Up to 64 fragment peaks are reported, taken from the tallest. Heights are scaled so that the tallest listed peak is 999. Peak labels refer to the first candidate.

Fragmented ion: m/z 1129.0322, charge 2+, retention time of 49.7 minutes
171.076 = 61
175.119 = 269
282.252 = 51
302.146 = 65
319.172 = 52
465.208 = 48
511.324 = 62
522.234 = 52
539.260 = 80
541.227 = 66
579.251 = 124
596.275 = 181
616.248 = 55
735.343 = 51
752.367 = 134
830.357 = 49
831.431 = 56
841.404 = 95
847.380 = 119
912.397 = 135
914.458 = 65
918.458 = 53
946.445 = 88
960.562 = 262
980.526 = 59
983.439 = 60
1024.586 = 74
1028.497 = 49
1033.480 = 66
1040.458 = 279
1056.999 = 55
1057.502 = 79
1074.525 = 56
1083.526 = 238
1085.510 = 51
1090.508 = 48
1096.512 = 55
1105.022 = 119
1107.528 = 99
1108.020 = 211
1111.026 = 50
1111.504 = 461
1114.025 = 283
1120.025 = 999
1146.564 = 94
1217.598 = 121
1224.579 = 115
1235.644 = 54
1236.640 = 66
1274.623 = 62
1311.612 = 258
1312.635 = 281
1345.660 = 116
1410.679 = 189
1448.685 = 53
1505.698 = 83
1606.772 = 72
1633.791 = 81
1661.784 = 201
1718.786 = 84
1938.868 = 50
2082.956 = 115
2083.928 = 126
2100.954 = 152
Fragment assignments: 1120.025 [parent-H2O^2+], 1111.504 [y12], 1040.458 [y11], 175.119 [y1], 1311.612 [y14], 1661.784 [b20], 1410.679 [y15], 596.275 [y6], 912.397 [y9], 752.367 [y8], 579.251 [y6-NH3], 1217.598 [b15], 847.380 [b11], 1345.660 [b17], 1224.579 [y13], 2082.956 [b25], 1146.564 [b14], 946.445 [b12], 1718.786 [b21], 1505.698 [b18], 1633.791 [a20], 539.260 [y5], 1057.502 [y24^2+ isotope], 1606.772 [y17-NH3], 1033.480 [b13], 302.146 [y3-NH3], 914.458 [y19^2+], 1274.623 [b16], 983.439 [y10], 616.248 [b9-H2O], 1056.999 [y24^2+], 918.458 [a12], 319.172 [y3], 522.234 [y5-NH3], 735.343 [y8-NH3], 1085.510 [y25^2+], 1938.868 [b23], 1028.497 [y23^2+], 830.357 [b11-NH3], 465.208 [y4-NH3]
Proposed peptides:
1) SGGGGGGGFGRVSLAGAC(cam)GVGGYGSR: 0.99
Chemical formula: C92H145N33O32S
Matched intensity: 67%
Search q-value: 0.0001
Source protein: Keratin, type II cytoskeletal 5 (KRT5, P13647)
Protein's organism: Homo sapiens
Precursor neutral mass: 2256.050 Da

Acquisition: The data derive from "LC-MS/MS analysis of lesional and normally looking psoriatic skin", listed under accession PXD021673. Species: Homo sapiens. Sample details: material: healthy skin; clinical group: healthy volunteer. Digested with trypsin. Precursors were fragmented using HCD; instrument: Q Exactive.